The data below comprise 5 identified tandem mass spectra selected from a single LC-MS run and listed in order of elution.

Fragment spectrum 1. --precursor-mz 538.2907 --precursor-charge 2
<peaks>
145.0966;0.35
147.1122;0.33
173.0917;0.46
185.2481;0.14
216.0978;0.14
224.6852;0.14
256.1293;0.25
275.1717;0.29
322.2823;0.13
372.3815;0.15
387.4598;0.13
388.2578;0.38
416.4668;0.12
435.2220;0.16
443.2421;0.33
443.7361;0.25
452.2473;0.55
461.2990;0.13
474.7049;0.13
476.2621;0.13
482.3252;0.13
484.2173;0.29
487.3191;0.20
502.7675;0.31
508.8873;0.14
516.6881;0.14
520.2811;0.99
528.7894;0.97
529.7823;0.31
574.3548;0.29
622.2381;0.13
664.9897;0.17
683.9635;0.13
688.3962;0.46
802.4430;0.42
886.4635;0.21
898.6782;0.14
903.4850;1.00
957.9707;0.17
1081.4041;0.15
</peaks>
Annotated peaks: 903.4850 y8, 452.2473 y8^2+, 173.0917 b2, 688.3962 y6, 802.4430 y7, 388.2578 y3, 145.0966 a2, 147.1122 y1, 443.2421 y8-18^2+, 529.7823 prec-17^2+, 502.7675 y9^2+, 484.2173 b5-18, 574.3548 y5, 275.1717 y2, 256.1293 b3-18, 443.7361 y8-17^2+, 886.4635 y8-17, 487.3191 y4, 216.0978 internal TN
Putative IDs:
  ATTNNSVLQK [0.99]
Molecular formula: C44H78N14O17 | Theoretical neutral mass: 1074.5669 Da | Cleavages seen: 9 of 9 | Precursor neutral mass: 1074.567 Da

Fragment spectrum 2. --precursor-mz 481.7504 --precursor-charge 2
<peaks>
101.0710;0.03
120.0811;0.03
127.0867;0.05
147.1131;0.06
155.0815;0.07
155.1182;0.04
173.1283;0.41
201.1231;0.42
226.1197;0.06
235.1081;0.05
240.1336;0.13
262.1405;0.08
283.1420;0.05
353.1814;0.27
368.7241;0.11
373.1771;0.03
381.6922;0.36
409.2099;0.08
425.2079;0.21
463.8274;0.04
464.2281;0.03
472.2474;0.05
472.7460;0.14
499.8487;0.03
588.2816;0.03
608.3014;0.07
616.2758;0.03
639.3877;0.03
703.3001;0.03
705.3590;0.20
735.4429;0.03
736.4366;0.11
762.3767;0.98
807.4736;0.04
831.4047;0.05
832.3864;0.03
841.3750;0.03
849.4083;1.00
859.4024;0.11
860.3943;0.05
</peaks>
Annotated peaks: 849.4083 y8, 762.3767 y7, 201.1231 b2, 173.1283 a2, 381.6922 y7^2+, 353.1814 y6^2+, 425.2079 y8^2+, 705.3590 y6, 472.7460 prec-18^2+, 240.1336 b3-18, 262.1405 y2, 409.2099 y3, 155.0815 internal GP, 608.3014 y5, 147.1131 y1, 226.1197 internal PQ, 831.4047 y8-18, 283.1420 internal GPQ, 127.0867 internal GP-28, 120.0811 immonium F, 832.3864 y8-17, 101.0710 immonium Q, 373.1771 y7-17^2+
Putative IDs:
  LSGPQAFDK [0.99]
Molecular formula: C43H67N11O14 | Theoretical neutral mass: 961.4869 Da | Cleavages seen: 7 of 8 | Precursor neutral mass: 961.486 Da

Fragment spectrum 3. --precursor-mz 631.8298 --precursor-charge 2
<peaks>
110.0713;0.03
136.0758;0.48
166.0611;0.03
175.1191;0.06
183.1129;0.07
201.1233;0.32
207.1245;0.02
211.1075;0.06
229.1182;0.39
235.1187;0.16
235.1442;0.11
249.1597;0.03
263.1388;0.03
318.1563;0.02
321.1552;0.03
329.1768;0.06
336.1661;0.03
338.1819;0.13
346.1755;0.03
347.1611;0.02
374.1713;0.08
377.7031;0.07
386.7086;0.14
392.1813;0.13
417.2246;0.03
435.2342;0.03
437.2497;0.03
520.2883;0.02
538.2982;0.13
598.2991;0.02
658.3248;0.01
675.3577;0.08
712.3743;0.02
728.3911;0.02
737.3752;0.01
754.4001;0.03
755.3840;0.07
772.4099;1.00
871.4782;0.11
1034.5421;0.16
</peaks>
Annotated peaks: 772.4099 y6, 136.0758 immonium Y, 229.1182 b2, 201.1233 a2, 1034.5421 y8, 235.1187 internal PH, 386.7086 y6^2+, 338.1819 y2, 538.2982 y4, 392.1813 b3, 871.4782 y7, 235.1442 internal VY-28, 675.3577 y5, 374.1713 b3-18, 377.7031 y6-18^2+, 755.3840 y6-17, 175.1191 y1, 211.1075 b2-18, 329.1768 y5-18^2+, 437.2497 y3, 263.1388 internal VY, 336.1661 internal PHT, 754.4001 y6-18, 321.1552 y2-17, 110.0713 immonium H, 435.2342 internal VPHT, 598.2991 internal PHTVY, 207.1245 internal PH-28, 520.2883 y4-18, 318.1563 internal PHT-18, 658.3248 y5-17
Putative IDs:
  EVYVPHTVYR [0.99]
Molecular formula: C59H87N15O16 | Theoretical neutral mass: 1261.6455 Da | Cleavages seen: 8 of 9 | Precursor neutral mass: 1261.645 Da

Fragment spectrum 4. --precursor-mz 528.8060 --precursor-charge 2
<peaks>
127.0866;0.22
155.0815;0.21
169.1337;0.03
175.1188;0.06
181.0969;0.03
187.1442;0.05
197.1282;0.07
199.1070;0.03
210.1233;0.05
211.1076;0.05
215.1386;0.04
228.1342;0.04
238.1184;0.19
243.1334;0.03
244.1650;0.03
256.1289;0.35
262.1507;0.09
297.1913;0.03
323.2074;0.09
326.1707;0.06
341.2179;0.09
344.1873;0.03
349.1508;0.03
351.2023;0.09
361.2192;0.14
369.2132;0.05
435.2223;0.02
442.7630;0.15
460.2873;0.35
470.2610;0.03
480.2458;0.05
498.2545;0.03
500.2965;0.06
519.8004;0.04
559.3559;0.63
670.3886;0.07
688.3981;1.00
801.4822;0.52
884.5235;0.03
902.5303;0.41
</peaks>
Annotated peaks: 688.3981 y6, 559.3559 y5, 801.4822 y7, 902.5303 y8, 256.1289 b3, 460.2873 y4, 127.0866 a2, 155.0815 b2, 238.1184 b3-18, 442.7630 y8-18^2+, 361.2192 y3, 341.2179 a4, 351.2023 b4-18, 262.1507 y2, 197.1282 internal TL-18, 670.3886 y6-18, 500.2965 y9^2+, 175.1188 y1, 187.1442 internal TL-28, 480.2458 b5-18, 369.2132 b4, 519.8004 prec-18^2+, 228.1342 a3, 215.1386 internal TL, 498.2545 b5, 884.5235 y8-18, 199.1070 internal PT, 243.1334 internal LE, 470.2610 a5, 181.0969 internal PT-18
Putative IDs:
  GPTLEVVVSR [0.99]
Molecular formula: C46H81N13O15 | Theoretical neutral mass: 1055.5975 Da | Cleavages seen: 9 of 9 | Precursor neutral mass: 1055.597 Da

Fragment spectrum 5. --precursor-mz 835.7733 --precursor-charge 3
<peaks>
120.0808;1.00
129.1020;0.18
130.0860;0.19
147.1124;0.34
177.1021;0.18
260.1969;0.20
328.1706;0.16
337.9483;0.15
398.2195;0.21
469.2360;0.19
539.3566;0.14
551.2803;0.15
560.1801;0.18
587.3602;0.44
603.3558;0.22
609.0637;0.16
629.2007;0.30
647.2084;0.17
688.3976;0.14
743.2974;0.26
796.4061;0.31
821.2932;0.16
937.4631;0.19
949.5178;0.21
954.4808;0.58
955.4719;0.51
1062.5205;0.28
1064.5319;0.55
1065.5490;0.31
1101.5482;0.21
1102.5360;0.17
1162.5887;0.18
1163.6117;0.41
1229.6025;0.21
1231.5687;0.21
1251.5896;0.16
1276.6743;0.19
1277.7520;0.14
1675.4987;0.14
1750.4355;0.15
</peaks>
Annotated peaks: 120.0808 immonium F, 954.4808 b10, 1064.5319 y9, 587.3602 y5, 1163.6117 y10, 147.1124 y1, 796.4061 b8, 398.2195 b3, 949.5178 y8, 1229.6025 b12, 1101.5482 b11, 260.1969 y2, 469.2360 b10-17^2+, 130.0860 y1-17, 937.4631 b10-17, 129.1020 y1-18, 328.1706 internal PMV, 551.2803 b11^2+, 688.3976 y6
Putative IDs:
  FIHGGANVTGFQLVDFNTPMVIK [0.99]
Molecular formula: C116H177N29O31S | Theoretical neutral mass: 2504.2886 Da | Cleavages seen: 12 of 22 | Precursor neutral mass: 2504.298 Da

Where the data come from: Recorded for this sample: run type: standard. How were the ions fragmented? By HCD. Source: synthetic peptides.